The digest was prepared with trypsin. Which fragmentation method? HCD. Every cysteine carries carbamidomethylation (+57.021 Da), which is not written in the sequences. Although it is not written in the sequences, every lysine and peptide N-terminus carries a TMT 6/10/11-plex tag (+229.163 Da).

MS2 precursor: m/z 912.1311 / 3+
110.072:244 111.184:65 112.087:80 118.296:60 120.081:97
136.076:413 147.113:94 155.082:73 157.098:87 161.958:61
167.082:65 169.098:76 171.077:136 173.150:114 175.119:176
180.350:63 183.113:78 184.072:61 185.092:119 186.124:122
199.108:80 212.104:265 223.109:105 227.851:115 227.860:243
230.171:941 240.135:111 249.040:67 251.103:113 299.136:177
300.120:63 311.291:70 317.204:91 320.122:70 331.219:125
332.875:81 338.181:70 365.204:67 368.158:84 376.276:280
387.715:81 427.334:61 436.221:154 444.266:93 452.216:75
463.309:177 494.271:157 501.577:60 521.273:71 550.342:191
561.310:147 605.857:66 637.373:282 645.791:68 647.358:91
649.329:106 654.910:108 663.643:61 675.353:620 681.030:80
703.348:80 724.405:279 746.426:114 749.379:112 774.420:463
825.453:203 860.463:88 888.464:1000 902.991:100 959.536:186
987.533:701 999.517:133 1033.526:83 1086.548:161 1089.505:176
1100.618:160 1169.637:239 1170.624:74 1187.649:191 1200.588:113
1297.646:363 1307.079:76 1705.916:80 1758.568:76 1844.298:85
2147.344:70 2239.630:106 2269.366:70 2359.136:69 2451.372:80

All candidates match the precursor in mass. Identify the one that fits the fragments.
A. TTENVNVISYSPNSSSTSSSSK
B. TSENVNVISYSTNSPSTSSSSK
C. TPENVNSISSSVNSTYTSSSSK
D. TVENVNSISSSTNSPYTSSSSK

Which one? A, TTENVNVISYSPNSSSTSSSSK.

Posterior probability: 99%
Ions assigned:
imm Y: 136.08
int. SP-CO: 157.10
int. SP-H2O: 167.08
int. SP: 185.09
int. PN: 212.10
int. SY-CO: 223.11
tag ion: 230.17
int. SY: 251.10
int. SPN: 299.14
b1: 331.22
y1: 376.28
y2: 463.31
y3: 550.34
b3: 561.31
y4: 637.37
a4: 647.36
y11²⁺: 649.33
b4: 675.35
y5: 724.41
a5: 746.43
b5: 774.42
y6: 825.45
a6: 860.46
b6: 888.46
a7: 959.54
b7: 987.53
y8: 999.52
y9: 1086.55
b8: 1100.62
b9-H2O: 1169.64
b9-NH3: 1170.62
b9: 1187.65
y10: 1200.59
y11: 1297.65